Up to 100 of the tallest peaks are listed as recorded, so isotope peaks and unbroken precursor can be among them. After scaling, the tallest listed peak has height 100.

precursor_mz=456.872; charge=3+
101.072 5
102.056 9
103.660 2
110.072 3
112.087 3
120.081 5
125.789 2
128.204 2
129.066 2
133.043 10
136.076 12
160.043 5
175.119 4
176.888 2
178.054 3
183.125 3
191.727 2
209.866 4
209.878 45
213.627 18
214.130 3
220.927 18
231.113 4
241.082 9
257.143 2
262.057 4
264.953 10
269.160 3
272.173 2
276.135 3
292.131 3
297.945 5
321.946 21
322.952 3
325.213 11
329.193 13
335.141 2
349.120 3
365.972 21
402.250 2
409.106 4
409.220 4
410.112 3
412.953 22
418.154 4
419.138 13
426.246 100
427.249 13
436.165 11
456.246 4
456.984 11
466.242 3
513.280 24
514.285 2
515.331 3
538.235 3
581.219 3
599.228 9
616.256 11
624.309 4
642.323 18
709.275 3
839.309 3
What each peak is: 175.119 y1, 272.173 y2, 329.193 y3, 426.246 y4, 213.627 y4^2, 513.280 y5, 257.143 y5^2, 642.323 y6, 276.135 b2, 436.165 b3, 599.228 b4, 409.220 y4-17, 624.309 y6-18, 538.235 y9-18^2, 418.154 b3-18, 419.138 b3-17, 581.219 b4-18, 709.275 b5-18, 839.309 b6-17, 101.072 a1, 292.131 internal YQ, 102.056 imm E, 112.087 imm R-17, 120.081 imm F, 133.043 imm C(cam), 136.076 imm Y, 214.130 y4^2 13C, 427.249 y4 13C, 514.285 y5 13C
Assignment: QFC(cam)YQESPGPR
Assignment confidence: 99%
Not ruled out: none found
PTMs: carbamidomethylation on C3
Formula: C59H85N17O19S
Source protein: Zinc finger and SCAN domain-containing protein 23 (ZSCAN23, Q3MJ62)
Protein positions: 53-63
Measured neutral mass: 1367.594 Da

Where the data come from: organism=Homo sapiens. The sample: strain: U2OS; material: cells; method: Q Exactive HF; fraction: F2. Proteins were proteolysed with trypsin. Spectra were acquired by HCD fragmentation.